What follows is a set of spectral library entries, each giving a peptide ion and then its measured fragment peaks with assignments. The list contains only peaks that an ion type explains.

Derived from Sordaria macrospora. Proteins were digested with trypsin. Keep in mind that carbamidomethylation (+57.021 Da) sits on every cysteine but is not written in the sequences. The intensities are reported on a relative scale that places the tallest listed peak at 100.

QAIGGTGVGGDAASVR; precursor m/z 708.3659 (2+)
101.071 / 3.6 [a1]
159.076 / 4.2 [GT internal]
172.108 / 19.7 [a2]
175.119 / 10.5 [y1]
182.092 / 18.8 [b2-18]
183.076 / 4.3 [b2-17]
198.087 / 2.5 [GGT-18 internal]
200.103 / 36.4 [b2]
216.098 / 2.1 [GGT internal]
273.117 / 1.6 [GGTG internal]
274.187 / 1.4 [y2]
295.176 / 7.6 [b3-18]
296.159 / 14.2 [b3-17]
313.187 / 26.7 [b3]
329.182 / 1.4 [IGGT internal]
344.193 / 5.4 [y3-17]
352.196 / 4.5 [b4-18]
353.182 / 6.7 [b4-17]
361.219 / 4.9 [y3]
410.203 / 5.6 [b5-17]
432.256 / 4.7 [y4]
503.293 / 33.9 [y5]
510.266 / 1.8 [b6-18]
511.248 / 4.4 [b6-17]
543.270 / 1.3 [y13-18^2]
567.288 / 1.7 [b7-18]
568.271 / 3.4 [b7-17]
618.322 / 3.9 [y6]
666.358 / 2.3 [b8-18]
675.342 / 17.3 [y7]
699.360 / 21.2 [p-18^2]
732.363 / 100.0 [y8]
831.433 / 19.0 [y9]
888.451 / 53.5 [y10]
895.421 / 2.8 [b11-18]
989.495 / 19.6 [y11]
1028.503 / 1.4 [y12-18]
1046.526 / 28.6 [y12]
1085.534 / 9.0 [y13-18]
1103.544 / 91.8 [y13]
1198.619 / 2.5 [y14-18]
1216.624 / 37.4 [y14]
Match probability: 99%

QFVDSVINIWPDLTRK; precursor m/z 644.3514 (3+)
147.113 / 1.9 [y1]
159.092 / 35.5 [imm W]
187.108 / 1.4 [SV internal]
200.139 / 2.4 [IN-28 internal]
215.103 / 2.8 [VD internal]
228.134 / 12.5 [IN internal]
248.139 / 5.4 [a2]
258.123 / 1.1 [b2-18]
259.108 / 1.3 [b2-17]
276.135 / 2.7 [b2]
284.124 / 6.5 [VDS-18 internal]
302.135 / 4.1 [VDS internal]
327.202 / 1.2 [VIN internal]
341.218 / 2.2 [INI internal]
358.176 / 3.2 [b3-17]
375.203 / 2.1 [b3]
449.747 / 1.5 [y7-17^2]
472.222 / 1.4 [b4-18]
473.208 / 1.6 [b4-17]
500.319 / 1.2 [y4-17]
517.345 / 13.3 [y4]
559.256 / 1.5 [b5-18]
560.239 / 2.5 [b5-17]
632.371 / 6.1 [y5]
658.314 / 9.4 [b6-18]
676.326 / 3.7 [b6]
711.408 / 1.2 [y6-18]
712.402 / 4.4 [y6-17]
729.425 / 100.0 [y6]
771.401 / 7.3 [b7-18]
789.412 / 1.4 [b7]
885.442 / 18.5 [b8-18]
898.473 / 1.3 [y7-17]
915.505 / 32.0 [y7]
998.540 / 5.2 [b9-18]
1028.583 / 6.1 [y8]
1142.635 / 11.5 [y9]
Match probability: 99%

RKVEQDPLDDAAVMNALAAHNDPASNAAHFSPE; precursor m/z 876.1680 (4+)
245.114 / 27.1 [y2]
326.171 / 20.2 [DPL internal]
332.144 / 8.7 [y3]
441.197 / 24.0 [DPLD internal]
512.238 / 6.5 [PLDDA internal]
513.312 / 7.0 [b4]
583.272 / 6.3 [PLDDAA internal]
616.275 / 17.3 [y5]
641.371 / 13.8 [b5]
670.338 / 6.2 [b19^3]
738.379 / 7.8 [b6-18]
756.399 / 100.0 [b6]
853.452 / 9.9 [b7]
938.542 / 9.2 [a8]
959.420 / 9.6 [y9]
966.529 / 23.9 [b8]
967.434 / 14.3 [y19^2]
1081.569 / 42.7 [b9]
1127.512 / 46.8 [y11]
1196.589 / 41.4 [b10]
1242.526 / 6.5 [y12]
1249.609 / 10.0 [b11-18]
1267.617 / 53.8 [b11]
1320.647 / 11.4 [b12-18]
1338.662 / 82.7 [b12]
1356.581 / 9.3 [y13]
1419.716 / 9.4 [b13-18]
1437.740 / 29.9 [b13]
1564.666 / 7.4 [y15]
1565.660 / 10.2 [y15 13C]
2064.920 / 74.1 [y20]
2306.027 / 13.9 [y23]
2536.129 / 23.7 [y25]
Match probability: 99%

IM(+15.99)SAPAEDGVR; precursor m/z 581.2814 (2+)
86.097 / 45.2 [imm L/I]
102.055 / 2.3 [imm E]
169.096 / 1.2 [AP internal]
175.119 / 8.5 [y1]
197.128 / 7.7 [b2-64]
235.074 / 9.2 [M(+15.99)S internal]
261.126 / 22.6 [b2]
274.187 / 1.8 [y2]
284.161 / 2.4 [b3-64]
288.100 / 2.8 [M(+15.99)SA-18 internal]
306.113 / 6.1 [M(+15.99)SA internal]
330.148 / 14.6 [b3-18]
331.208 / 25.2 [y3]
348.160 / 11.9 [b3]
372.187 / 8.2 [y7^2]
401.185 / 11.3 [b4-18]
419.195 / 2.3 [b4]
446.231 / 5.8 [y4]
726.338 / 2.0 [y7-17]
743.367 / 100.0 [y7]
814.404 / 13.5 [y8]
883.425 / 2.7 [y9-18]
901.438 / 91.6 [y9]
1048.466 / 2.6 [y10]
Match probability: 99%

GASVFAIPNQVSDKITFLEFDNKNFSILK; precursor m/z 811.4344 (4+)
243.109 / 4.4 [NQ internal]
247.144 / 6.9 [VF internal]
260.197 / 15.1 [y2]
287.172 / 15.1 [a4]
297.155 / 35.9 [b4-18]
315.166 / 10.2 [b4]
316.165 / 5.9 [SVF-18 internal]
318.180 / 12.1 [VFA internal]
332.197 / 4.5 [FAI internal]
334.174 / 7.6 [SVF internal]
340.161 / 31.0 [PNQ internal]
405.213 / 9.3 [ASVF internal]
439.231 / 13.8 [PNQV internal]
444.224 / 16.1 [b5-18]
460.314 / 6.4 [y4]
515.260 / 8.8 [b6-18]
607.381 / 4.0 [y5]
628.345 / 7.2 [b7-18]
721.422 / 13.8 [y6]
866.465 / 22.5 [y22^3]
866.793 / 57.0 [y22^3 13C]
963.560 / 20.6 [y8]
1078.585 / 21.7 [y9]
1080.082 / 8.9 [y18^2]
1129.602 / 5.7 [y19^2]
1193.623 / 6.2 [y20^2]
1225.656 / 40.2 [y10]
1299.185 / 17.6 [y22^2]
1354.702 / 30.6 [y11]
1467.771 / 6.3 [y12]
1614.840 / 5.6 [y13]
1715.900 / 18.9 [y14]
2579.344 / 18.5 [y22-18]
2597.333 / 100.0 [y22]
Match probability: 99%

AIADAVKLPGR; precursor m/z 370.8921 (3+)
84.081 / 4.4 [imm K-17]
86.097 / 78.8 [imm L/I]
112.087 / 1.5 [imm R-17]
143.118 / 7.5 [AV-28 internal]
157.133 / 100.0 [a2]
159.076 / 5.4 [AD-28 internal]
171.113 / 2.7 [AV internal]
175.119 / 8.7 [y1]
185.128 / 14.9 [b2]
187.071 / 16.8 [AD internal]
228.171 / 4.5 [a3]
232.141 / 1.7 [y2]
258.108 / 43.6 [ADA internal]
285.689 / 4.5 [y5^2]
286.140 / 3.3 [DAV internal]
300.154 / 3.0 [IAD internal]
312.165 / 7.8 [y3-17]
329.192 / 57.8 [y3]
335.224 / 1.7 [y6^2]
357.174 / 7.0 [ADAV internal]
412.291 / 1.7 [AVKL internal]
419.250 / 1.1 [y8-18^2]
424.263 / 3.4 [y4-18]
425.248 / 1.4 [y4-17]
428.256 / 9.1 [y8^2]
442.276 / 51.3 [y4]
463.774 / 28.6 [y9^2]
520.313 / 3.5 [y10^2]
553.340 / 1.8 [y5-17]
570.371 / 84.4 [y5]
669.437 / 19.2 [y6]
740.473 / 25.7 [y7]
855.501 / 4.4 [y8]
Match probability: 99%